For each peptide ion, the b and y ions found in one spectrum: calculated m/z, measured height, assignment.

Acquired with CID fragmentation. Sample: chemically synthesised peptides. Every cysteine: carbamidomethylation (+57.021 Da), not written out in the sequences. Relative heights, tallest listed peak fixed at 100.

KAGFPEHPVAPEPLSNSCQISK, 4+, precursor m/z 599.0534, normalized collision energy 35
[234.145,6] y2
[347.229,3] y3
[361.679,2] y6++
[377.870,1] b11+++
[384.195,2] b7++
[418.700,5] y7++
[420.884,4] b12+++
[453.235,51] b13+++
[462.216,14] y8++
[475.287,3] y4
[482.256,6] b9++
[490.930,26] b14+++
[517.775,6] b10++
[518.758,2] y9++
[519.940,28] b15+++
[566.301,1] b11++
[567.285,18] y10++
[586.965,15] b17+++
[630.822,100] b12++
[631.806,19] y11++
[635.318,12] y5
[640.309,2] b18+++
[663.995,1] y18+++
[679.349,19] b13++
[680.332,4] y12++
[682.995,3] b19+++
[715.851,4] y13++
[720.690,43] b20+++
[722.350,12] y6
[732.025,1] y20+++
[735.891,58] b14++
[749.700,25] b21+++
[755.704,3] y21+++
[767.383,5] b7
[779.407,15] b15++
[813.911,2] y15++
[836.393,17] y7
[879.944,2] b17++
[923.425,16] y8
[1023.989,4] b19++

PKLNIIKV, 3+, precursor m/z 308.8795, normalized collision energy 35
[118.086,19] y1
[226.155,19] b2
[236.678,19] y4++
[246.181,25] y2
[283.687,19] b5++
[293.700,56] y5++
[339.239,6] b3
[350.242,12] y6++
[359.265,100] y3
[404.276,25] b7++
[414.289,100] y7++
[453.282,6] b4
[472.349,19] y4
[566.366,12] b5

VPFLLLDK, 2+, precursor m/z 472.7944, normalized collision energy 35
[197.128,4] b2
[244.658,2] y4++
[344.197,2] b3
[375.224,6] y3
[423.260,100] y7++
[457.281,2] b4
[488.308,5] y4
[570.365,1] b5
[601.392,5] y5
[748.460,18] y6
[798.476,2] b7
[845.513,9] y7

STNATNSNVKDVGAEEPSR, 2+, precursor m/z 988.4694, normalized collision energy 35
[303.130,1] b3
[359.204,32] y3
[374.167,3] b4
[475.215,2] b5
[488.246,33] y4
[509.252,1] b10++
[544.273,2] y10++
[589.258,2] b6
[617.289,13] y5
[650.828,1] y12++
[676.290,3] b7
[688.326,14] y6
[694.344,4] y13++
[745.348,100] y7
[751.366,12] y14++
[790.333,2] b8
[801.890,24] y15++
[809.371,2] b16++
[837.408,20] y16++
[844.416,98] y8
[889.401,16] b9
[894.430,32] y17++
[901.414,1] b18++
[944.953,6] y18++
[959.443,83] y9
[1017.496,3] b10
[1087.538,80] y10
[1132.523,53] b11
[1186.606,29] y11
[1231.591,36] b12
[1288.613,4] b13
[1300.649,25] y12
[1359.650,4] b14
[1387.681,28] y13
[1488.693,17] b15
[1501.724,20] y14
[1602.772,12] y15
[1617.735,20] b16
[1673.809,2] y16
[1801.820,2] b18

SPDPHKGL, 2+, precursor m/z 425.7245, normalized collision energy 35
[132.102,5] y1
[185.092,28] b2
[189.123,10] y2
[227.642,8] y4++
[267.619,4] b5++
[276.169,37] y5++
[300.119,76] b3
[317.218,44] y3
[331.666,51] b6++
[333.682,57] y6++
[360.177,20] b7++
[382.208,55] y7++
[397.172,4] b4
[454.277,13] y4
[534.231,27] b5
[551.330,100] y5
[662.326,12] b6
[666.357,15] y6
[719.347,3] b7